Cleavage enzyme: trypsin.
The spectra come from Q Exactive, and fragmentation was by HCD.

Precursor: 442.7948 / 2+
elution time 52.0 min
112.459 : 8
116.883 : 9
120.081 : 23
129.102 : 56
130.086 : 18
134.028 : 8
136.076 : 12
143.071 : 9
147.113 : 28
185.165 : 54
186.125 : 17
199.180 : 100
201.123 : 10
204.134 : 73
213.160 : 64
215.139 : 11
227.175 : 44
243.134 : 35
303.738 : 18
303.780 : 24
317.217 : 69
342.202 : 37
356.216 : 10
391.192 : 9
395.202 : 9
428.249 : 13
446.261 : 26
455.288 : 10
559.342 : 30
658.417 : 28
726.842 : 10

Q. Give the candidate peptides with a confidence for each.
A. ILVLELGK, 99%

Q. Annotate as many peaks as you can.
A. 129.102 -> y1-H2O; 130.086 -> y1-NH3; 147.113 -> y1; 185.165 -> LV-CO internal; 186.125 -> y2-H2O; 199.180 -> a2; 204.134 -> y2; 213.160 -> LV internal; 215.139 -> LE-CO internal; 227.175 -> b2; 243.134 -> LE internal; 317.217 -> y3; 342.202 -> VLE internal; 356.216 -> LEL internal; 428.249 -> y4-H2O; 446.261 -> y4; 455.288 -> LVLE internal; 559.342 -> y5; 658.417 -> y6

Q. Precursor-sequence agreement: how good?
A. Using the theoretical m/z of 442.7944, one obtains an error of +0.9 ppm.

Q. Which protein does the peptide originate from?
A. LD41874p (Dmel\CG10237, Q9VIW5), residues 156 to 163 (other genes whose proteins hold it: 1).

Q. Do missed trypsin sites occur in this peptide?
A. No.